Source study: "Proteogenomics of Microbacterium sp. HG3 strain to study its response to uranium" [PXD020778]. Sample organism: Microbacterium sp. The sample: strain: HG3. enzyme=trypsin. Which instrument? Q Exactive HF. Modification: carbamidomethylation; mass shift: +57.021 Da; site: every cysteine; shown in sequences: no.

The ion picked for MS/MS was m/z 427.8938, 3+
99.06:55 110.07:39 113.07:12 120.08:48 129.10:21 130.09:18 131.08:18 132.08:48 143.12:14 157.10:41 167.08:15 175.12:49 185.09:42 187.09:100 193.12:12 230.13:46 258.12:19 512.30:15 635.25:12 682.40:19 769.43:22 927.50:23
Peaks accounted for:
  175.12 y1 +R
  512.30 y4 +SHL
  682.40 y6 +GI
  769.43 y7 +S
  927.50 y9 +SA
  258.12 b2 +AW
  230.13 a2
  110.07 imm H
Top hit: AWPSASGISHLR
Confidence in the match: 0.99
PTMs: none
Elemental formula: C57H88N18O16
Monoisotopic mass: 1280.6626 Da
Precursor mass error: -2.3 ppm
Backbone bonds with an ion: 6 of 11
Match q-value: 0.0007
Neutral mass: 1280.660 Da
Residues the ladder does not order: A1-W2, S4-A5, G7-I8, S9-L11